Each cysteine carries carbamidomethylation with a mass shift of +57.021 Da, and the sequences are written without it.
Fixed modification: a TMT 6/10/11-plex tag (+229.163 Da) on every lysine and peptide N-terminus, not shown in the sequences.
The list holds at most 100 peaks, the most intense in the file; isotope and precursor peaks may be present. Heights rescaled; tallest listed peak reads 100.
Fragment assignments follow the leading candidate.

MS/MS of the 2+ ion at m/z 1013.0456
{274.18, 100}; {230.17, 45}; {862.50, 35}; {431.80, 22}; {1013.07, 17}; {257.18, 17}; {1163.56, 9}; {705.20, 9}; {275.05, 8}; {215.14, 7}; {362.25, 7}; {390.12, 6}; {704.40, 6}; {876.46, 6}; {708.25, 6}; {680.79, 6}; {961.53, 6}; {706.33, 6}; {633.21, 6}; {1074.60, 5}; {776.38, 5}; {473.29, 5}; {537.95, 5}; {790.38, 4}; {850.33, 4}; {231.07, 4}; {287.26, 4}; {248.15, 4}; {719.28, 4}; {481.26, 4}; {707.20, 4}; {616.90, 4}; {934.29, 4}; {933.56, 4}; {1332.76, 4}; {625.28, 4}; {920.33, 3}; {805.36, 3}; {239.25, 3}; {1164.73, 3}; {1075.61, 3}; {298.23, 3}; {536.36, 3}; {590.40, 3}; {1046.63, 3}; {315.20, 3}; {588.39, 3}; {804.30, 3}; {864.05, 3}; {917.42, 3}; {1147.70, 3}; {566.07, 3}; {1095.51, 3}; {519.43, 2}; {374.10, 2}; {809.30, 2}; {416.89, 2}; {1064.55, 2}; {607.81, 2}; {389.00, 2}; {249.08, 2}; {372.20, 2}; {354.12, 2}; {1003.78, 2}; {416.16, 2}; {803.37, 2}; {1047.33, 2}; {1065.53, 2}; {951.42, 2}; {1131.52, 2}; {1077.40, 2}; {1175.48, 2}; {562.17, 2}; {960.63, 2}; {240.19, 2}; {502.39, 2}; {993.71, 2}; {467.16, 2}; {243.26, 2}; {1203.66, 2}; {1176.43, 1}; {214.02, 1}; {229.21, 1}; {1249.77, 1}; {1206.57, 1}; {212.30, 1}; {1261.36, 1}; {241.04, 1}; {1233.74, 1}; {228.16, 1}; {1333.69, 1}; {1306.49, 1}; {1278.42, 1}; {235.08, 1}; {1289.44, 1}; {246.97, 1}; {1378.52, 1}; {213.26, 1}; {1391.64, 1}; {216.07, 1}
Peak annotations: 274.18 y2 +VR; 536.36 y4 +FD; 850.33 y7 +GQE; 1064.55 y9 +LT; 1163.56 y10 +V; 390.12 b1 +C; 862.50 b3 +KD; 961.53 b4 +V; 1074.60 b5 +L; 257.18 y2-NH3; 372.20 y3-NH3; 776.38 y6-NH3; 362.25 a1; 933.56 a4; 1046.63 a5; 1147.70 a6; 1332.76 a8; 1065.53 y9 isotope; 1075.61 b5 isotope; 1164.73 y10 isotope
Candidate: CKDVLTGQEFDVR [99%]
Mods: only the fixed ones
Formula: C82[13C]8H147N21[15N]2O27S
Mass error: -0.0 ppm
Share of listed intensity explained: 43%
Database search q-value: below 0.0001
Measured neutral mass: 2024.077 Da
Residues the ladder does not order: K2-D3, G7-E9, F10-D11, V12-R13

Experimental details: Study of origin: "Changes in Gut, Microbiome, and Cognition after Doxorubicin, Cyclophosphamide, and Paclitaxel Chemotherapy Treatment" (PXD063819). Sample organism: Mus musculus. Cleaved with trypsin. The peptides were measured on Orbitrap Eclipse. Fragment masses are of low resolution, good to about 0.5 m/z.